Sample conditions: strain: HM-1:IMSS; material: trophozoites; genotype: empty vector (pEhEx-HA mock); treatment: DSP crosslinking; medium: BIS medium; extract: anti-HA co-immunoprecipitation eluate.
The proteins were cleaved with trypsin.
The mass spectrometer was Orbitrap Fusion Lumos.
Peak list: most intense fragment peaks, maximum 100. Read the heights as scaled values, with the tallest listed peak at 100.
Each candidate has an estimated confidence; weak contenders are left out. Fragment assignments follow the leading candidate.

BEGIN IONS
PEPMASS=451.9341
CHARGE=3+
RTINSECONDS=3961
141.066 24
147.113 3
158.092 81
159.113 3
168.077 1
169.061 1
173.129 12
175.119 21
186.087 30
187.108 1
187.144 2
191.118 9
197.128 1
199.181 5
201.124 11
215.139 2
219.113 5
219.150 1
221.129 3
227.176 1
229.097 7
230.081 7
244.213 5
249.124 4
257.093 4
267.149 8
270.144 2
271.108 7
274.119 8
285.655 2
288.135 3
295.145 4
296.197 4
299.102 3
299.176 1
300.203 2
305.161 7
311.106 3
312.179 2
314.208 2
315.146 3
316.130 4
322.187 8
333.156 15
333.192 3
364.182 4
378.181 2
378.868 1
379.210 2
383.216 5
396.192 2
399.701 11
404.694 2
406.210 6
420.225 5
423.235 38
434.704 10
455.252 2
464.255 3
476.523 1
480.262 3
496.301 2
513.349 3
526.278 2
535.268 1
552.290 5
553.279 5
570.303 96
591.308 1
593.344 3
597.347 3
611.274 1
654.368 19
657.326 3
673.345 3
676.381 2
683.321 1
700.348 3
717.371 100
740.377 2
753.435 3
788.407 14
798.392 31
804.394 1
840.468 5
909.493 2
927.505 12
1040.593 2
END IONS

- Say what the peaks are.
  158.092 is y_1-17, 173.129 is a_2, 175.119 is y_1, 201.124 is b_2, 296.197 is b_3-18, 299.176 is y_5^2+, 312.179 is y_2, 314.208 is b_3, 383.216 is y_3, 455.252 is y_9-18^2+, 464.255 is y_9^2+, 496.301 is y_4, 597.347 is y_5, 654.368 is y_6, 753.435 is y_7, 840.468 is y_8, 909.493 is y_9-18, 927.505 is y_9, 1040.593 is y_10

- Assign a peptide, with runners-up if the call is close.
  1. LSLLSSVGTLAHR (99%)
Likely co-fragmented peptide: NAFFTFR, charge 2, m/z 451.73; its peaks: 186.087 is b_2, 322.187 is y_2, 333.156 is b_3, 423.235 is y_3, 570.303 is y_4, 717.371 is y_5, 788.407 is y_6